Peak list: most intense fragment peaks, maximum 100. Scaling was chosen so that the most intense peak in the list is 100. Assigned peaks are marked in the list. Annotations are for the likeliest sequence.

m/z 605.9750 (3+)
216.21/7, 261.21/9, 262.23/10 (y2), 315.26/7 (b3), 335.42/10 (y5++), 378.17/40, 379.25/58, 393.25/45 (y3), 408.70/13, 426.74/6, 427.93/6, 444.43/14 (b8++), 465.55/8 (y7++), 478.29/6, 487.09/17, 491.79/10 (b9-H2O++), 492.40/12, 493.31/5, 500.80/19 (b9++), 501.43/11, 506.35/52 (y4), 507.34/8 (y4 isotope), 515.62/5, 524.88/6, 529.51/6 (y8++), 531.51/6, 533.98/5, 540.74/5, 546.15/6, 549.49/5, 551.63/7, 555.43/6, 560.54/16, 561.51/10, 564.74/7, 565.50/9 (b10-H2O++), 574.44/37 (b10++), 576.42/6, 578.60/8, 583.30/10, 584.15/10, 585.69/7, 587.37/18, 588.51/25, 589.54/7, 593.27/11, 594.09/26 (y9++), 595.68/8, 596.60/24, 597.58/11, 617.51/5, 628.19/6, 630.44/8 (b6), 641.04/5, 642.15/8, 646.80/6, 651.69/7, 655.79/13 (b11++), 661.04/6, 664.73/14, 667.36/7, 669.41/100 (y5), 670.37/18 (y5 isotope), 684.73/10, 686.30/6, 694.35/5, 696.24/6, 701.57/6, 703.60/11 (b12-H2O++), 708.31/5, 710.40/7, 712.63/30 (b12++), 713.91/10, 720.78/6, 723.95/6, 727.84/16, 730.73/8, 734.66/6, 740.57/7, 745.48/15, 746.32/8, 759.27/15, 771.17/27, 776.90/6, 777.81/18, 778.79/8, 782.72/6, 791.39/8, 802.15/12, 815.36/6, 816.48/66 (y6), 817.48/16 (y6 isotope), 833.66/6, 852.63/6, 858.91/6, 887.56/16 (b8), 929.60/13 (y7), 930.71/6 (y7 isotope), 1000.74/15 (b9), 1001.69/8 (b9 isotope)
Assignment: VSKVSEEQLFYLMSR
How sure: high, 99%
Close rivals: none in contention
Calculated monoisotopic mass: 1814.9237 Da; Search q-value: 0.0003; Protein: Iron-sulfur cluster assembly protein SufB (sufB, O32162); Protein positions: 407-421; Taxon: Bacillus subtilis; Precursor neutral mass: 1814.903 Da; Stretches of unproven order: V1-K3, V4-E6, S14-R15

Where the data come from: Material from Bacillus subtilis subsp. subtilis str. 168 was analysed. The proteins had been digested by trypsin. The data were collected using CID fragmentation. Fragments were measured at unit resolution, so match them within 0.5 m/z.